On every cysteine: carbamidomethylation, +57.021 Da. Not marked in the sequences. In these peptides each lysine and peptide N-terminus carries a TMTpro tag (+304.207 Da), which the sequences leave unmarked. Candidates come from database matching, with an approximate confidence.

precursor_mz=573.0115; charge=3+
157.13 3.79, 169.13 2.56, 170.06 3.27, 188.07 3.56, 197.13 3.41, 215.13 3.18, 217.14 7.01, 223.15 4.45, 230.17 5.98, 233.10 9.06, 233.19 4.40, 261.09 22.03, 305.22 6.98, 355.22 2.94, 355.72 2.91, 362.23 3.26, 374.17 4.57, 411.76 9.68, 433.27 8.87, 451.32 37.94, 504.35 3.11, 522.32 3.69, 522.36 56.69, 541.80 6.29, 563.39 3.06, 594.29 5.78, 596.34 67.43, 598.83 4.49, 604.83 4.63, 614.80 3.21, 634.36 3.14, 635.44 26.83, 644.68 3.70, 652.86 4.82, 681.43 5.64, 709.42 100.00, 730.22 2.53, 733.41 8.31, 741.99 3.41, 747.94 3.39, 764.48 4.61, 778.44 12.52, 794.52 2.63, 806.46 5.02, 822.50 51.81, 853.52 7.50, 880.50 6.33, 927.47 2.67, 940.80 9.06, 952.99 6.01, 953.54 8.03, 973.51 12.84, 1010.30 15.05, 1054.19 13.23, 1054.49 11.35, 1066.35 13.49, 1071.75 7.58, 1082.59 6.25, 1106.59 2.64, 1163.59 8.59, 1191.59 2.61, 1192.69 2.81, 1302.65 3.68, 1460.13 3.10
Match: GAYLLMELAK
ID confidence: 99%
From protein: Monoglyceride lipase (MGLL, Q99685); Position in protein: 246-255; Measured neutral mass: 1716.013 Da; Residues whose order the peaks leave open: none
Ion assignments: 709.42 -> b4 | 596.34 -> b3 | 522.36 -> y2 | 822.50 -> b5 | 451.32 -> y1 | 635.44 -> y3 | 261.09 -> internal ME | 233.10 -> internal ME-28 | 433.27 -> b2 | 953.54 -> b6 | 305.22 -> whole tag | 1082.59 -> b7 | 764.48 -> y4 | 374.17 -> internal LME | 362.23 -> b1

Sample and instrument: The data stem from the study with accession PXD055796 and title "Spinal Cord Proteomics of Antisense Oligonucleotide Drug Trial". The sample is from Homo sapiens. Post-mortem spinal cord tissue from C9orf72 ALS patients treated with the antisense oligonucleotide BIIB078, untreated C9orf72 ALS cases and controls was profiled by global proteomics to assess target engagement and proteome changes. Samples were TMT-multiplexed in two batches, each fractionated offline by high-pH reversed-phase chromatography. Recorded for this sample: run type: fraction series; material: spinal cord tissue; extract: high-pH reversed-phase peptide fraction; fraction: 24. The enzyme used for digestion was trypsin. Measured on Orbitrap Astral (HCD).